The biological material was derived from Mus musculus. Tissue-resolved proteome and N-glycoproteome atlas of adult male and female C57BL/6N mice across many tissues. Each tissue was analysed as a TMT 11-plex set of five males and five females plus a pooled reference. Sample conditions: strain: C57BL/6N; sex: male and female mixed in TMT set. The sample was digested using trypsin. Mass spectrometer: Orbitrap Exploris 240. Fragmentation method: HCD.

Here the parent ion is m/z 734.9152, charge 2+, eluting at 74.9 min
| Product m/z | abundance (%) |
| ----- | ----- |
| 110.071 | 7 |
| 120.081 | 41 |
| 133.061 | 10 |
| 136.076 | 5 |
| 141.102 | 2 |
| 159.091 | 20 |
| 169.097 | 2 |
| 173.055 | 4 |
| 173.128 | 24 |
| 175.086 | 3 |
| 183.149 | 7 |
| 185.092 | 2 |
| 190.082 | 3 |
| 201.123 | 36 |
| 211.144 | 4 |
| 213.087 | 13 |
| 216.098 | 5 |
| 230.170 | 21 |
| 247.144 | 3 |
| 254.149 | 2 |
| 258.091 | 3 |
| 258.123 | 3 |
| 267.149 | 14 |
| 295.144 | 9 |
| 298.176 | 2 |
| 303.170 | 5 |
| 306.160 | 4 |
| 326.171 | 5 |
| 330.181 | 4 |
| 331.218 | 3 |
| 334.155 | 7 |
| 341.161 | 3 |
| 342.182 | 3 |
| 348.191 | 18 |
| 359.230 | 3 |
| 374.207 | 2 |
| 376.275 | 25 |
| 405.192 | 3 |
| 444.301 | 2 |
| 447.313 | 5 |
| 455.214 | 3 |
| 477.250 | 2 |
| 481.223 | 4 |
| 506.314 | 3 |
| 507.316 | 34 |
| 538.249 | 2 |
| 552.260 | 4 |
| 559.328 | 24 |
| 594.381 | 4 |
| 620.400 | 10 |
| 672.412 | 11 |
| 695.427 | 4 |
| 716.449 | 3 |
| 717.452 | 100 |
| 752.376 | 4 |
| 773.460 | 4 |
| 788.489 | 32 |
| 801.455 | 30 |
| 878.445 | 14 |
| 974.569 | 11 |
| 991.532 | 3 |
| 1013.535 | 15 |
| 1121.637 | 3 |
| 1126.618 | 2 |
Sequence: TVFFWAPIMK(tmt)
Confidence in the match: 99%
Molecular formula: C71[13C]4H110N13[15N]O14S
Calculated mass: 1467.8151 Da
Mass error: +0.5 ppm
Share of listed intensity explained: 68%
Backbone bonds with an ion: 8 of 9
Protein match: Mitochondrial pyruvate carrier 2 (Mpc2, Q9D023)
Precursor neutral mass: 1467.816 Da
Residues the ladder does not order: T1-V2
Matched peaks: F immonium at 120.08, internal AP-CO at 141.10, W immonium at 159.09, internal AP at 169.10, a2 at 173.13, internal PI-CO at 183.15, b2 at 201.12, internal PI at 211.14, cleaved tag at 230.17, internal VF at 247.14, internal WA at 258.12, internal FF-CO at 267.15, internal FF at 295.14, internal FW-CO at 306.16, b3-H2O at 330.18, internal FW at 334.16, internal PIM at 342.18, b3 at 348.19, y1 at 376.28, internal FWA at 405.19, b4-H2O at 477.25, internal FFW at 481.22, y2 at 507.32, internal FFWA at 552.26, y3 at 620.40, y4 at 717.45, b6 at 752.38, y5 at 788.49, y6 at 974.57, y7 at 1121.64